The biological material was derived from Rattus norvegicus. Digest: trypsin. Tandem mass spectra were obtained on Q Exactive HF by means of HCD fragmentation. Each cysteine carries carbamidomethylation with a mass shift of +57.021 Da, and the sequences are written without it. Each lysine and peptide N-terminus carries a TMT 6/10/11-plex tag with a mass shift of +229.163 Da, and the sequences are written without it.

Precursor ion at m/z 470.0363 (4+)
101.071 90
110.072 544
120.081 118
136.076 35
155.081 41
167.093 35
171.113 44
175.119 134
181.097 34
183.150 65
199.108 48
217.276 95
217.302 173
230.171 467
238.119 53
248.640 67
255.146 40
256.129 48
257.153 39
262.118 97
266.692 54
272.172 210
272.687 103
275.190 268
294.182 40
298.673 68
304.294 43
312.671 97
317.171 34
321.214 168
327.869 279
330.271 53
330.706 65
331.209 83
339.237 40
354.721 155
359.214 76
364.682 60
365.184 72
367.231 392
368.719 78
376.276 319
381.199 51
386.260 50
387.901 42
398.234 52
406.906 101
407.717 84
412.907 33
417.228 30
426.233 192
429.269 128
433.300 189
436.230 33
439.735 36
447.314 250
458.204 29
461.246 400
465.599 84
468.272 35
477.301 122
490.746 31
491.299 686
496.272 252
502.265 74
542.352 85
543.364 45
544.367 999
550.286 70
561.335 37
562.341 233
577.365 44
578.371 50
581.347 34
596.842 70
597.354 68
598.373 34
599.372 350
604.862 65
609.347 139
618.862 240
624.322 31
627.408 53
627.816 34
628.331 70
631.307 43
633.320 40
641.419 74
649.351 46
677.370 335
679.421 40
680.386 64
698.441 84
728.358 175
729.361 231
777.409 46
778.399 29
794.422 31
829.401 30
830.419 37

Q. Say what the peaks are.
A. [(376.276, "y1 +K"), (447.314, "y2 +A"), (544.367, "y3 +P"), (272.687, "y3++"), (641.419, "y4 +P"), (321.214, "y4++"), (698.441, "y5 +G"), (627.408, "y8++ +KPT"), (359.214, "b1 +E"), (496.272, "b2 +H"), (248.640, "b2++"), (312.671, "b3++ +Q"), (491.299, "b4++ +K"), (327.869, "b4+++"), (618.862, "b7++ +PTG"), (412.907, "b7+++"), (581.347, "b6-H2O++"), (238.119, "internal-PTG-H2O"), (256.129, "internal-PTG"), (101.071, "imm(Q)"), (110.072, "imm(H)"), (230.171, "whole tag")]

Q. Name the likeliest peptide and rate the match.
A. EHQKPTGPPAK, probability 99%
Probable second peptide in the scan: HPLTPETEPR, charge 3, m/z 469.26; its peaks: y1 175.119, y2 272.172, y4 502.265, b3 577.365, y5 631.307, y6 728.358, y7 829.401